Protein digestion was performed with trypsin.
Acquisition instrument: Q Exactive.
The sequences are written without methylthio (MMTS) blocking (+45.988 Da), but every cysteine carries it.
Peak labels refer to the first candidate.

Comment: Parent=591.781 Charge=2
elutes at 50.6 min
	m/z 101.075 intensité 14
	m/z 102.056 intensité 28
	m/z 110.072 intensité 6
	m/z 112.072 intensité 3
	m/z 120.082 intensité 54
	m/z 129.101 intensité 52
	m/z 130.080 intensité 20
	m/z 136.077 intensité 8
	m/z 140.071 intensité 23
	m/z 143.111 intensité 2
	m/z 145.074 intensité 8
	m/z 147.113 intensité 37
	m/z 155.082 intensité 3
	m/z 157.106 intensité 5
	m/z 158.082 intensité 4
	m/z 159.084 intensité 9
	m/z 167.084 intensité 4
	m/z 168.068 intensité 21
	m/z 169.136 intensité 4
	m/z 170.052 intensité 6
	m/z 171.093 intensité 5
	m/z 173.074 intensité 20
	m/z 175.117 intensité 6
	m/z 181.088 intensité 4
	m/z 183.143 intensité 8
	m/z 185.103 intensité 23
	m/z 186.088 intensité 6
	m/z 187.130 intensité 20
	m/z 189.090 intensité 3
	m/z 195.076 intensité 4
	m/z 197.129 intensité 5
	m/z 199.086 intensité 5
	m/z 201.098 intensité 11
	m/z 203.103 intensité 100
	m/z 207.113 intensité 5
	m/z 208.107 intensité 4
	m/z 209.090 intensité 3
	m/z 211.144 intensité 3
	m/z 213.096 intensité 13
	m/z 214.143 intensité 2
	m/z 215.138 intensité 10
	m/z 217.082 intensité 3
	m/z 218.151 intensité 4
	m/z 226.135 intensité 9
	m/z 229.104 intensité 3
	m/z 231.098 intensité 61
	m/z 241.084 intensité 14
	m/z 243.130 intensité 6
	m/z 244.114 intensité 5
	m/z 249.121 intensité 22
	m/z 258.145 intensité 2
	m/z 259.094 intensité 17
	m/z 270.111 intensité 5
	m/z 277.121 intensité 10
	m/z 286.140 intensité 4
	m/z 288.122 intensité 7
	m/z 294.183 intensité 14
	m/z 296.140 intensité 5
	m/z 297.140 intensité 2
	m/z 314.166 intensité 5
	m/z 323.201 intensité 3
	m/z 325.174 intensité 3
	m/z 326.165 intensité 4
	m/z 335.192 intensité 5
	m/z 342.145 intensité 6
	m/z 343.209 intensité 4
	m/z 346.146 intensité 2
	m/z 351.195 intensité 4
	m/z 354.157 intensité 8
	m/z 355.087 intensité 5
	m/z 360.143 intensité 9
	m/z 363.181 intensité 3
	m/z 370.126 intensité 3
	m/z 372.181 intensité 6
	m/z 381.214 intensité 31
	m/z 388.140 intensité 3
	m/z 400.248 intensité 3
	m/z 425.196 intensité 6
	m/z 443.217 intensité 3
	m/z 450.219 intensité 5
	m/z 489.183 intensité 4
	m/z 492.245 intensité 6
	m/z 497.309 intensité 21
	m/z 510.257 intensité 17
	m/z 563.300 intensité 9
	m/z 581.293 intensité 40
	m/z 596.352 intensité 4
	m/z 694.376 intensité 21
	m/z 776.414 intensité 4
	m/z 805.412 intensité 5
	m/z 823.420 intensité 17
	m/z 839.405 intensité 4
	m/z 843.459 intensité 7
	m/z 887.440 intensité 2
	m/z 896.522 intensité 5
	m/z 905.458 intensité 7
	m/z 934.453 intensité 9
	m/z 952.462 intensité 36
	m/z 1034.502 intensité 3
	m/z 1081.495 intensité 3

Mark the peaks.
102.056 imm(E)
120.082 imm(F)
147.113 y1
203.103 a2
217.082 int(ES)
231.098 b2
241.084 int(EE-H2O)
259.094 int(EE)
294.183 y2
360.143 b3
381.214 y3
443.217 int(EEIA)
489.183 b4
492.245 y4-H2O
510.257 y4
581.293 y5
694.376 y6
805.412 y7-H2O
823.420 y7
934.453 y8-H2O
952.462 y8

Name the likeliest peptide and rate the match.
TEEEIAESFK (near certain, 99%)